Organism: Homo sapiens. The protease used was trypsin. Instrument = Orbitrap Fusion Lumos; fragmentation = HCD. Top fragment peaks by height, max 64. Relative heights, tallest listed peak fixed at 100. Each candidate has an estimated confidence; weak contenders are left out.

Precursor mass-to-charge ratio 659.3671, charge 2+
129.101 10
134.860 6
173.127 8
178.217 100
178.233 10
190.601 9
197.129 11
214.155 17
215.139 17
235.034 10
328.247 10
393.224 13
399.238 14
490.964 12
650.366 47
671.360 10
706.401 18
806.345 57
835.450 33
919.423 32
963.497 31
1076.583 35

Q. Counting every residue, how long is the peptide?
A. Residue count: 10.

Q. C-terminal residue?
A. It is arginine (R).

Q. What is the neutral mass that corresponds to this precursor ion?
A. Multiplying (m/z − 1.00728) by 2 gives a neutral mass of 1316.720 Da.

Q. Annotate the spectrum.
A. [(650.366, "p-H2O++"), (1076.583, "y8"), (835.450, "y6"), (963.497, "y7"), (706.401, "y5"), (214.155, "a2"), (393.224, "y3")]

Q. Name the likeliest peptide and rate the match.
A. QLLQEK[+114.0429]AAFR
Assignment confidence: 0.99